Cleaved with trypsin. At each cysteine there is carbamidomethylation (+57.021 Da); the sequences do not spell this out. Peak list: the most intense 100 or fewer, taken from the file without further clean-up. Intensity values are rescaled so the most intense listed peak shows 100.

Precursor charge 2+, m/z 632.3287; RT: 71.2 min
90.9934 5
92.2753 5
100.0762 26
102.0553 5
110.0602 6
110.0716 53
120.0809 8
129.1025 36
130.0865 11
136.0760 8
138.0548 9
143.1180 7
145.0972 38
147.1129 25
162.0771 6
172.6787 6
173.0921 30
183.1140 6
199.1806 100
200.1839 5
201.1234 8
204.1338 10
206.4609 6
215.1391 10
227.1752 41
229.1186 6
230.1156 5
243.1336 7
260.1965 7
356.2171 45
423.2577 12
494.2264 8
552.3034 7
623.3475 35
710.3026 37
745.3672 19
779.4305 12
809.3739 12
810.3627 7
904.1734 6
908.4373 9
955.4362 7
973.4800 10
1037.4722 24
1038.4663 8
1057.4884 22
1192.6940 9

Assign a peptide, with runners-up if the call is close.
* LIEVVSEEAM[+15.9949]K, 99%

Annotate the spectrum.
  147.1129 y1+
  494.2264 y4+
  710.3026 y6+
  809.3739 y7+
  908.4373 y8+
  1037.4722 y9+
  227.1752 b2+
  356.2171 b3+
  129.1025 y1-H2O+
  130.0865 y1-NH3+
  745.3672 y7-CH4SO+
  973.4800 y9-CH4SO+
  199.1806 a2+
  201.1234 EV-CO internal
  215.1391 IE-CO internal
  229.1186 EV internal
  243.1336 IE internal
  102.0553 Imm-E
  200.1839 a2+ isotope
  1038.4663 y9+ isotope

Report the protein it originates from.
Flagellar biosynthesis protein FlhA (flhA, O06758, Helicobacter pylori), residues 667 to 677.